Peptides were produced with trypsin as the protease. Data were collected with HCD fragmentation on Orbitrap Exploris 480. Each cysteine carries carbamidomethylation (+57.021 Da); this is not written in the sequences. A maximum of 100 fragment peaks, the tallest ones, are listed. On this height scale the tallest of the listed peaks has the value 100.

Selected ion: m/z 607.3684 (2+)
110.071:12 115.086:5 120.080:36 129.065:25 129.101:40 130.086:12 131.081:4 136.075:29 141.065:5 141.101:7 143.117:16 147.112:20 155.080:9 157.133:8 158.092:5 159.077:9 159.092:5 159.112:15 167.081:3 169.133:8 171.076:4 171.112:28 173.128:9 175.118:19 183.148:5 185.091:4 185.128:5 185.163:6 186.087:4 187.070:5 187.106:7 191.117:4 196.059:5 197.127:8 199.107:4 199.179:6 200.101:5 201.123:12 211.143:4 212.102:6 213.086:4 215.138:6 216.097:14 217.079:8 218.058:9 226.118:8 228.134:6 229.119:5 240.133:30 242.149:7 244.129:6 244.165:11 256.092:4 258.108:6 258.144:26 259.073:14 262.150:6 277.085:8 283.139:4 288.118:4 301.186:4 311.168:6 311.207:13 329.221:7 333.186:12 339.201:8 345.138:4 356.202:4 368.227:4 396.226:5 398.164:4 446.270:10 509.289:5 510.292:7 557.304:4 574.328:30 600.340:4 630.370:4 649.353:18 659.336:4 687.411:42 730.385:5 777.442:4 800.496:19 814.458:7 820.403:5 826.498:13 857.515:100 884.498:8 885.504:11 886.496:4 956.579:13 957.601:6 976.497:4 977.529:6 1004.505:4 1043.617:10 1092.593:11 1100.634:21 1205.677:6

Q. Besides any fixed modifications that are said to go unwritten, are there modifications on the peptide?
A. No modifications to list.

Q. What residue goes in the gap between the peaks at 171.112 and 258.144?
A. They sit 87.032 apart, and that matches serine (S) (residue mass 87.032).

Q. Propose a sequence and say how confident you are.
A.
1) LGSVGLIQLASR (secure, 99%)

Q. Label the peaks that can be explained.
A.
* 143.117 = a2
* 158.092 = y1-17
* 171.112 = b2
* 175.118 = y1
* 226.118 = int GSV-18
* 240.133 = b3-18
* 244.129 = int GSV
* 258.144 = b3
* 262.150 = y2
* 333.186 = y3
* 339.201 = b4-18
* 396.226 = b5-18
* 446.270 = y4
* 557.304 = y5-17
* 574.328 = y5
* 687.411 = y6
* 800.496 = y7
* 857.515 = y8
* 956.579 = y9
* 1043.617 = y10
* 1100.634 = y11
Probably co-isolated: AGAGTDAAIDSLKPYLEK (3+), giving b2 129.065, y1 147.112, b3 200.101, y5 649.353, y6 777.442, y9 1092.593, y10 1205.677